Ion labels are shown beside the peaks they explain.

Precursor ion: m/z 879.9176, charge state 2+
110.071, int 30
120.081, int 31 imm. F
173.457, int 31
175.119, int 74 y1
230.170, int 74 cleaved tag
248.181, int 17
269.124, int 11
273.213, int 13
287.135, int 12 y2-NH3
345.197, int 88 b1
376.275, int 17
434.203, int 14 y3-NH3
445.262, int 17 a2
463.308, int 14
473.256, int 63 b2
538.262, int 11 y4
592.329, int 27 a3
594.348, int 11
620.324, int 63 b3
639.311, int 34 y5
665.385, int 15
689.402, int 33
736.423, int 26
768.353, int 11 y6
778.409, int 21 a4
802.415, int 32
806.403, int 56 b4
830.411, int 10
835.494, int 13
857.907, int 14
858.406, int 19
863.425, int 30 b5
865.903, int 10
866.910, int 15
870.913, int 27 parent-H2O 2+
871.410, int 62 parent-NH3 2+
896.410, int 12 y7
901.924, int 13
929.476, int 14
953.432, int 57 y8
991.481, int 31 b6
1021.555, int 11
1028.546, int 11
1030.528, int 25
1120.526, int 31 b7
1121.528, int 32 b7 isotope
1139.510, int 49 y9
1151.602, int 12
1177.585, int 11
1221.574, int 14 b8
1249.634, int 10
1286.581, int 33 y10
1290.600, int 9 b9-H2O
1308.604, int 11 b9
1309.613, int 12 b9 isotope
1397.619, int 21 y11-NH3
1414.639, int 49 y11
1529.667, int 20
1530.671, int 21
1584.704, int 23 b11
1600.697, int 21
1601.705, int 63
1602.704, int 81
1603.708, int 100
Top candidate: [TMT6plex]-DQFWGQETSFER, near certain
Mods: a TMT 6/10/11-plex tag on the N-terminus; Monoisotopic mass: 1757.8212 Da; Error: -0.3 ppm; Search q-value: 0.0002; Species: Homo sapiens; Neutral mass: 1757.821 Da; Order not shown by the fragments: F10-E11

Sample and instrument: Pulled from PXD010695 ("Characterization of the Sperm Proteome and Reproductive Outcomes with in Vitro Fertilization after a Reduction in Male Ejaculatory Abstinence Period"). The origin of the sample is Homo sapiens. Experimental condition: material: sperm from semen; clinical group: normal. The peptides result from digestion with trypsin. These are HCD spectra acquired on Orbitrap Fusion.